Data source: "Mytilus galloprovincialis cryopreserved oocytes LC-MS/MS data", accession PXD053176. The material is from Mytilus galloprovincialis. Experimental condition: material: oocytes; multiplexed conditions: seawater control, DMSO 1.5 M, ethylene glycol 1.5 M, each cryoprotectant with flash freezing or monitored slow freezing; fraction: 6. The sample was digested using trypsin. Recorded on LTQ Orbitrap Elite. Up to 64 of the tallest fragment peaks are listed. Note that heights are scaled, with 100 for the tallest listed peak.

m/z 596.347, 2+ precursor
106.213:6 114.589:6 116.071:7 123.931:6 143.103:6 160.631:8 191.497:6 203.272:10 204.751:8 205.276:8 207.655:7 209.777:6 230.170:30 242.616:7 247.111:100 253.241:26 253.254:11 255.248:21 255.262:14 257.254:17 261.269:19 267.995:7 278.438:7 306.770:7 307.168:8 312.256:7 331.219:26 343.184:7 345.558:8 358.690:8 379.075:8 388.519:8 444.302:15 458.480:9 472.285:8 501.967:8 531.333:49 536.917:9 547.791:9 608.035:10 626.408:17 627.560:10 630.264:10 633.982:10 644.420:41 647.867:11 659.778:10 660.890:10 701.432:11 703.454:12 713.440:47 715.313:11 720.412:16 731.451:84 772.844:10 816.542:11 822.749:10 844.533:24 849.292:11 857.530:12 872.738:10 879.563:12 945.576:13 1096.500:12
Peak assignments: 247.111 [y2], 731.451 [b5], 531.333 [b3], 713.440 [b5-H2O], 644.420 [b4], 230.170 [intact tag], 331.219 [b1], 844.533 [b6], 626.408 [b4-H2O], 444.302 [b2], 945.576 [b7], 703.454 [a5], 816.542 [a6]
Top hit: (+229.16)-TISLSLTPM
Certainty: near certain
PTMs: a TMT 6/10/11-plex tag on the N-terminus; Matched intensity: 48%; Bonds covered: 7 of 8; Protein match: Obscurin-RhoGEF (MGAL_10B050380, A0A8B6D3Z8); Organism: Mytilus galloprovincialis; Specificity: one end was not made by the enzyme; Order not fixed by the main ion series: P8-M9